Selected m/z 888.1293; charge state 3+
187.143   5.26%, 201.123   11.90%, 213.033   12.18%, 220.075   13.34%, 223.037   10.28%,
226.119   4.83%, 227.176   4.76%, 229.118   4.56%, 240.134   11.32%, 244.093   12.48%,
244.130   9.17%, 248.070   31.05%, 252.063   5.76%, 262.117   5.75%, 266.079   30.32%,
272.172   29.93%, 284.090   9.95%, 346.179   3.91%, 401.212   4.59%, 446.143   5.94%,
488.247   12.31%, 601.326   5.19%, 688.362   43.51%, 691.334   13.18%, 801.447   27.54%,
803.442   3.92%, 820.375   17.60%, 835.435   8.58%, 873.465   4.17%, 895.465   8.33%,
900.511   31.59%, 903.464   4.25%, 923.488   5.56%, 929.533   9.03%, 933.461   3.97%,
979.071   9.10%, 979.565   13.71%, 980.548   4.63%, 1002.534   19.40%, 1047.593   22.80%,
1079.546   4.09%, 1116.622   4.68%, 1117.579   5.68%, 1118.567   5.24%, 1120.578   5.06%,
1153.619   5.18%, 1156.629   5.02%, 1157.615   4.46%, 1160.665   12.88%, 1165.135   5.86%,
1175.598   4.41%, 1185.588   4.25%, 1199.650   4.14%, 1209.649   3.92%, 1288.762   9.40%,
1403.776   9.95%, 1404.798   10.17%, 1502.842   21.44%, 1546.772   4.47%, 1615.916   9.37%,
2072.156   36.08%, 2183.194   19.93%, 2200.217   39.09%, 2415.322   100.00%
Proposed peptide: SC[Carbamidomethyl]SQQDVEILVDKLFVISLSEPR (confidence 99%)
Calculated mass: 2661.3684 Da
Precursor mass error: -0.9 ppm
Explained intensity: 68%
From protein: Aspartate--tRNA ligase, cytoplasmic (NEMVEDRAFT_v1g205625, A7S265)
Protein positions: 138-160
Taxon: Nematostella vectensis
Order not shown by the fragments: S1-C2, S3-Q4, E8-I9, P22-R23
Fragment ions:
187.143   5.26% (unknown), 201.123   11.90% (IS internal), 213.033   12.18% (unknown), 220.075   13.34% (a2), 223.037   10.28% (unknown),
226.119   4.83% (unknown), 227.176   4.76% (IL internal), 229.118   4.56% (VE internal), 240.134   11.32% (unknown), 244.093   12.48% (QD internal),
244.130   9.17% (DK internal), 248.070   31.05% (b2), 252.063   5.76% (unknown), 262.117   5.75% (unknown), 266.079   30.32% (unknown),
272.172   29.93% (y2), 284.090   9.95% (unknown), 346.179   3.91% (unknown), 401.212   4.59% (y3), 446.143   5.94% (unknown),
488.247   12.31% (y4), 601.326   5.19% (y5), 688.362   43.51% (y6), 691.334   13.18% (unknown), 801.447   27.54% (y7),
803.442   3.92% (unknown), 820.375   17.60% (unknown), 835.435   8.58% (unknown), 873.465   4.17% (unknown), 895.465   8.33% (unknown),
900.511   31.59% (y8), 903.464   4.25% (unknown), 923.488   5.56% (unknown), 929.533   9.03% (y16++), 933.461   3.97% (unknown),
979.071   9.10% (y17++), 979.565   13.71% (y17++ isotope), 980.548   4.63% (unknown), 1002.534   19.40% (unknown), 1047.593   22.80% (y9),
1079.546   4.09% (b19-NH3++), 1116.622   4.68% (unknown), 1117.579   5.68% (unknown), 1118.567   5.24% (unknown), 1120.578   5.06% (unknown),
1153.619   5.18% (unknown), 1156.629   5.02% (unknown), 1157.615   4.46% (unknown), 1160.665   12.88% (y10), 1165.135   5.86% (unknown),
1175.598   4.41% (unknown), 1185.588   4.25% (unknown), 1199.650   4.14% (y21-NH3++), 1209.649   3.92% (unknown), 1288.762   9.40% (y11),
1403.776   9.95% (y12), 1404.798   10.17% (unknown), 1502.842   21.44% (y13), 1546.772   4.47% (unknown), 1615.916   9.37% (y14),
2072.156   36.08% (y18), 2183.194   19.93% (y19-NH3), 2200.217   39.09% (y19), 2415.322   100.00% (y21)

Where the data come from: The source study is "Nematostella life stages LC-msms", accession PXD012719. The sample under study is from Nematostella vectensis. Digestion was done with trypsin. MS/MS acquired on Q Exactive. The software merged each recognised isotope cluster into one peak at charge 1.